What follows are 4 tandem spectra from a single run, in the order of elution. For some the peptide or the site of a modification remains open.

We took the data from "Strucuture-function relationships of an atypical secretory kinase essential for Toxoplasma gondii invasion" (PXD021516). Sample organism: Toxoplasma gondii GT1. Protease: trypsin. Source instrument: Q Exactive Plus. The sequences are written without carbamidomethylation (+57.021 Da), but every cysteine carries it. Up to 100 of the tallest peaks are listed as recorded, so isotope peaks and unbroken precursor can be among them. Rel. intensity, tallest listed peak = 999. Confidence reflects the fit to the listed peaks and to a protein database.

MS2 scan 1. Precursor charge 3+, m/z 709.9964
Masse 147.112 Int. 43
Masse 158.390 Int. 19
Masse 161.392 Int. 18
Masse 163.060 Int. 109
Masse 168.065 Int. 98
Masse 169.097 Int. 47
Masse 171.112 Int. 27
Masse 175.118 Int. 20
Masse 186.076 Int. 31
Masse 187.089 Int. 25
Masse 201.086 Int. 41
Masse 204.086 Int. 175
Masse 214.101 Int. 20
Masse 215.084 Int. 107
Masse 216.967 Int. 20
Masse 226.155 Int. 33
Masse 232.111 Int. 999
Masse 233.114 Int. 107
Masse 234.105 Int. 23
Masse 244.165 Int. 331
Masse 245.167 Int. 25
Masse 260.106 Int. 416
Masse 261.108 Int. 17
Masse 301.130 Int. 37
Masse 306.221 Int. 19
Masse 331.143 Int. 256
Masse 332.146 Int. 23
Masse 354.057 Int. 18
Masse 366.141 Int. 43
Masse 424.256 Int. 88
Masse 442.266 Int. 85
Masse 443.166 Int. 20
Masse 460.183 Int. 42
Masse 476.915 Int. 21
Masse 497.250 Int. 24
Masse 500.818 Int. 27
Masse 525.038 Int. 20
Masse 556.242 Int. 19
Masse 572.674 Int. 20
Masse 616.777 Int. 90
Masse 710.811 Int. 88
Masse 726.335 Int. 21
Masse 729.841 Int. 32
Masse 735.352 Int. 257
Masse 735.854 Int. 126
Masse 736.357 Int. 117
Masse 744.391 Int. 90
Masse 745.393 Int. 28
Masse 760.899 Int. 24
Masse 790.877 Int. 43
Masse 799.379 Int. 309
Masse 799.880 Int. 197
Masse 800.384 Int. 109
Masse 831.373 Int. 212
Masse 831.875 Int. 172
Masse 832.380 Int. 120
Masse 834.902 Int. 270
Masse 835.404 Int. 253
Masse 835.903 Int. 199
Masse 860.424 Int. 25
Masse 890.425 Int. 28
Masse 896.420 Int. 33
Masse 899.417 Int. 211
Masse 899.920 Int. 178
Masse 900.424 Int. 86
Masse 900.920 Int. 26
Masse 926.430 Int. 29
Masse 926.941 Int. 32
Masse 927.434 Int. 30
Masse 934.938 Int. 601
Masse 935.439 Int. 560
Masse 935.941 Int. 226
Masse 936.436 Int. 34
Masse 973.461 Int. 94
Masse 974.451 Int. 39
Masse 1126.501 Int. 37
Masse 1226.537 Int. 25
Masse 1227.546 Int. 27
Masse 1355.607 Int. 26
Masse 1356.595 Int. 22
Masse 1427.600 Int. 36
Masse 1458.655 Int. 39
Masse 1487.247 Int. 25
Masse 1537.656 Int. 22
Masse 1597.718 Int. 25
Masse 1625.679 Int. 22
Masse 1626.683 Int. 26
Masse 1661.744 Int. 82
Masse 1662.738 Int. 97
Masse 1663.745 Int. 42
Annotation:
147.112: y_1
244.165: y_2
442.266: y_4
744.391: y_8
973.461: y_10
735.352: y_15 2+
799.379: y_17 2+
834.902: y_18 2+
899.417: y_19 2+
934.938: y_20 2+
260.106: b_2
331.143: b_3
460.183: b_4
226.155: y_2-H2O
424.256: y_4-H2O
1227.546: y_12-NH3
1355.607: y_14-NH3
726.335: y_15-H2O 2+
790.877: y_17-NH3 2+
890.425: y_19-H2O 2+
926.430: y_20-NH3 2+
232.111: a_2
169.097: AP internal
171.112: VA internal
201.086: AE internal
233.114: a_2 M+1
245.167: y_2 M+1
261.108: b_2 M+1
332.146: b_3 M+1
735.854: y_15 2+ M+1
736.357: y_15 2+ M+2
745.393: y_8 M+1
799.880: y_17 2+ M+1
800.384: y_17 2+ M+2
835.404: y_18 2+ M+1
835.903: y_18 2+ M+2
899.920: y_19 2+ M+1
900.424: y_19 2+ M+2
900.920: y_19 2+ M+3
935.439: y_20 2+ M+1
935.941: y_20 2+ M+2
936.436: y_20 2+ M+3
Best hit: CVAEAGAPAGRN[Deamidated]NDGSSAPTPK 65%; else CVAEAGAPAGRNN[Deamidated]DGSSAPTPK 20%
Positional isomers that this scan does not fully resolve.
Protein: SAG-related sequence SRS34A (TGGT1_271050, A0A125YVU5)

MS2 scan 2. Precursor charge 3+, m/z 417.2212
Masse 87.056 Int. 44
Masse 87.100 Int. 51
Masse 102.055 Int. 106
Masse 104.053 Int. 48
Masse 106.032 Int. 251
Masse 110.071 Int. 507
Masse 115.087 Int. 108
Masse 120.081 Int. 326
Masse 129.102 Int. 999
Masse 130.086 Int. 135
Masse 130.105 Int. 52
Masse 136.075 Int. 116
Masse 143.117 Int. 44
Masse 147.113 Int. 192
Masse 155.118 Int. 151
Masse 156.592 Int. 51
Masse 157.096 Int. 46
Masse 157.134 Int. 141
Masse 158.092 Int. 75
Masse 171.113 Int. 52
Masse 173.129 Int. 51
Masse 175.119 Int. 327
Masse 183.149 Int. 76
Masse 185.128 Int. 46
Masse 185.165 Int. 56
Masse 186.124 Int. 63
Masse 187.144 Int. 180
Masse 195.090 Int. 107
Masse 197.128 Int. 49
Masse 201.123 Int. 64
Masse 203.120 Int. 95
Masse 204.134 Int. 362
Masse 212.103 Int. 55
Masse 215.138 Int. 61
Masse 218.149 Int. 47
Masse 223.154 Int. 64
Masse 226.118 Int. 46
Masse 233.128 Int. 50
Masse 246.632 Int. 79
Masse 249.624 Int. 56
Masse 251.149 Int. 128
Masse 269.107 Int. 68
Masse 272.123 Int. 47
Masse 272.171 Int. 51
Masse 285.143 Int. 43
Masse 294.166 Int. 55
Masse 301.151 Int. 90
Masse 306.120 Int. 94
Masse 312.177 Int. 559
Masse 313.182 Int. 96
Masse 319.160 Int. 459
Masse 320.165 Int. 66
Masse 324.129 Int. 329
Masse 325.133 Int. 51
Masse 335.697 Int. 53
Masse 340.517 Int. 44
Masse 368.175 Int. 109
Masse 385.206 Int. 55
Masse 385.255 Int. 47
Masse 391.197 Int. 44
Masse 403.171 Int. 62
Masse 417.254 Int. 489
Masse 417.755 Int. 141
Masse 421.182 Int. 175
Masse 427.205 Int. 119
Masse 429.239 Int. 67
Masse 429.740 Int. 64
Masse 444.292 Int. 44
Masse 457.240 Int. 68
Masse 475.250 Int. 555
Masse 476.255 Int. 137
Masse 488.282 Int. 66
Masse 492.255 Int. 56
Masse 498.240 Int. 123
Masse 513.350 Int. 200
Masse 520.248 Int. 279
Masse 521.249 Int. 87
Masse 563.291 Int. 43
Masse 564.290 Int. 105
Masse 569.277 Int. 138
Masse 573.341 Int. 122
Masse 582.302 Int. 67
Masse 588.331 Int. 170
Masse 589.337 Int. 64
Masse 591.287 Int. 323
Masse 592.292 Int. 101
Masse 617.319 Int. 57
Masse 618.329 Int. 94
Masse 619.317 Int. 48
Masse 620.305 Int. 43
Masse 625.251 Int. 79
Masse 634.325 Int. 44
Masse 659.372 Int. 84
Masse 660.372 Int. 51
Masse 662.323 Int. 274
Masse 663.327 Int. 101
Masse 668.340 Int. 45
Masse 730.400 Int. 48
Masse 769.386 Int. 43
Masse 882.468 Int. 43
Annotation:
147.113: y_1
204.134: y_2
319.160: y_3
475.250: y_5
588.331: y_6
659.372: y_7
730.400: y_8
195.090: b_2
324.129: b_3
421.182: b_4
520.248: b_5
591.287: b_6
662.323: b_7
129.102: y_1-H2O
130.086: y_1-NH3
186.124: y_2-H2O
301.151: y_3-H2O
306.120: b_3-H2O
403.171: b_4-H2O
492.255: a_5
563.291: a_6
634.325: a_7
272.123: GVN[Deamidated] internal
385.206: IGVN[Deamidated] internal
102.055: immonium E
110.071: immonium H
130.105: y_1-H2O M+1
320.165: y_3 M+1
325.133: b_3 M+1
476.255: y_5 M+1
521.249: b_5 M+1
589.337: y_6 M+1
592.292: b_6 M+1
660.372: y_7 M+1
663.327: b_7 M+1
Best hit: HGEPVAAIGVN[Deamidated]GK 99%
Modified residues: deamidation on N11
Protein: Uncharacterized protein (TGGT1_221470, S7UKF9)

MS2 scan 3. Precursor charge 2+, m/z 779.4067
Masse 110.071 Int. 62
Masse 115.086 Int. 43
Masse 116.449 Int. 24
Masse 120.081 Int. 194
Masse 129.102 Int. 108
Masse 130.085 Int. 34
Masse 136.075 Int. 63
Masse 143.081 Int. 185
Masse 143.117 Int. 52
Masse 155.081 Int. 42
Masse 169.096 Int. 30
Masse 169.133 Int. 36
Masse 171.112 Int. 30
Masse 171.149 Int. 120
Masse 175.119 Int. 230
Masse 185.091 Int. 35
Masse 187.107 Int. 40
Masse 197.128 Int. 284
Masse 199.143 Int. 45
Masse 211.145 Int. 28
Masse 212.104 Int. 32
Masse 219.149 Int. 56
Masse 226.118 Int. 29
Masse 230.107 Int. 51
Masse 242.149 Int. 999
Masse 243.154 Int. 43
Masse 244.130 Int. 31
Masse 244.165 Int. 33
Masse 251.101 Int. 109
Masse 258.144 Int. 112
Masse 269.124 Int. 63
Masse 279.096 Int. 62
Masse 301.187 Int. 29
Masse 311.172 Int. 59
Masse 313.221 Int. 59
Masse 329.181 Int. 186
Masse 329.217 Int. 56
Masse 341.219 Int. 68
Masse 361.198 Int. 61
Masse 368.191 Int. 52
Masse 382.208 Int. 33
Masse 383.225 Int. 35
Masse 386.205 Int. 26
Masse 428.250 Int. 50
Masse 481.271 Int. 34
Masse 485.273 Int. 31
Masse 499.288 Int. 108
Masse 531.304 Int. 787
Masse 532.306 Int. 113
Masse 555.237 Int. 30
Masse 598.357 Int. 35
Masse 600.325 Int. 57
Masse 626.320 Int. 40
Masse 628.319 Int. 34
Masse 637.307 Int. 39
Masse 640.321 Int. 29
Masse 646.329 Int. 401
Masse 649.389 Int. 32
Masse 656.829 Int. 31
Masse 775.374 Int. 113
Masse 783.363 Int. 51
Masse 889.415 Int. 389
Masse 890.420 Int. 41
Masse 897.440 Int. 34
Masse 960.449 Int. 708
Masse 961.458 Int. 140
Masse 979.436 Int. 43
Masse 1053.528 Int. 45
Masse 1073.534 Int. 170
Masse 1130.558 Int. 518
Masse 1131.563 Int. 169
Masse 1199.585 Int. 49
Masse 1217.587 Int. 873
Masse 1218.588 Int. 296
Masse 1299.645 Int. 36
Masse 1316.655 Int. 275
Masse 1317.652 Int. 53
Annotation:
175.119: y_1
361.198: y_2
531.304: y_4
646.329: y_5
775.374: y_6
889.415: y_7
960.449: y_8
1073.534: y_9
1130.558: y_10
1217.587: y_11
1316.655: y_12
143.081: b_2
242.149: b_3
341.219: b_4
428.250: b_5
485.273: b_6
598.357: b_7
1199.585: y_11-H2O
1299.645: y_12-NH3
115.086: a_2
313.221: a_4
143.117: AV-CO internal
169.096: VS-H2O internal
171.112: AV internal
171.149: VV-CO internal
187.107: VS internal
199.143: VV internal
226.118: VSG-H2O internal
244.130: VSG internal
258.144: SGL internal
329.181: SGLA internal
243.154: b_3 M+1
532.306: y_4 M+1
890.420: y_7 M+1
961.458: y_8 M+1
1131.563: y_10 M+1
1218.588: y_11 M+1
1317.652: y_12 M+1
Best hit: AAVVSGLANEN[Deamidated]GLWR 99%
Modified residues: deamidation on N11
Protein: Transmembrane protein (TGGT1_201390, A0A125YZK3)

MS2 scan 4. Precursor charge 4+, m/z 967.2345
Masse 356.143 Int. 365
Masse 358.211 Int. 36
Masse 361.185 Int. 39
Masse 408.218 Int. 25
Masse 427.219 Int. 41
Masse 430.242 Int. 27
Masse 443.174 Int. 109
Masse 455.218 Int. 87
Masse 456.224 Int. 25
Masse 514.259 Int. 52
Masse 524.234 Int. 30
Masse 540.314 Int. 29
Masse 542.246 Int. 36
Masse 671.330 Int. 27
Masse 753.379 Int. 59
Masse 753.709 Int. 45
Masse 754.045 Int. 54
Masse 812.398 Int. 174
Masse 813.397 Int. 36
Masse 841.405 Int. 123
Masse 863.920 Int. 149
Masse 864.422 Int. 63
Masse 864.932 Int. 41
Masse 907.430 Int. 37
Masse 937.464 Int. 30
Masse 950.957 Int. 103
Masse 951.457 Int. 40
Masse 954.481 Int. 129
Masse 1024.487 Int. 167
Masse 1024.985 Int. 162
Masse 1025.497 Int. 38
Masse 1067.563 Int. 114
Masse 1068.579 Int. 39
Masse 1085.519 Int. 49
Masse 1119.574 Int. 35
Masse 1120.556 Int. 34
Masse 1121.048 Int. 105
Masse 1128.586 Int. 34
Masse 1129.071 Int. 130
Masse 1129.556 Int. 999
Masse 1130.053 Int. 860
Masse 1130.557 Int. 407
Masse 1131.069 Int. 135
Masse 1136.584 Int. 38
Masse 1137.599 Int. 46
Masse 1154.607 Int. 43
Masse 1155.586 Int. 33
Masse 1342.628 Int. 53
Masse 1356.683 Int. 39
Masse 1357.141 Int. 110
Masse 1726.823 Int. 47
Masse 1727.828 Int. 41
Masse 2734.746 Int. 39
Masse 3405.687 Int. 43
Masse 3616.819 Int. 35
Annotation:
361.185: y_3
812.398: y_7
1085.519: y_10
1342.628: y_13
1726.823: y_17
863.920: y_17 2+
907.430: y_18 2+
950.957: y_19 2+
1024.487: y_20 2+
1129.556: y_22 2+
753.379: y_22 3+
1356.683: y_26 2+
841.405: b_8
954.481: b_9
1067.563: b_10
1154.607: b_11
455.218: y_8-H2O 2+
1120.556: y_22-H2O 2+
1121.048: y_22-NH3 2+
408.218: b_4-H2O
937.464: b_9-NH3
1136.584: b_11-H2O
1137.599: b_11-NH3
356.143: PEE internal
358.211: PLF internal
427.219: LSPE internal
443.174: SPEE internal
753.709: y_22 3+ M+1
754.045: y_22 3+ M+2
813.397: y_7 M+1
864.422: y_17 2+ M+1
951.457: y_19 2+ M+1
1024.985: y_20 2+ M+1
1130.053: y_22 2+ M+1
1130.557: y_22 2+ M+2
1727.828: y_17 M+1
Best hit: TPNLSEAQLLSPEEVPLFSSPSSLGSLSAN[Deamidated]GHKEGER 80%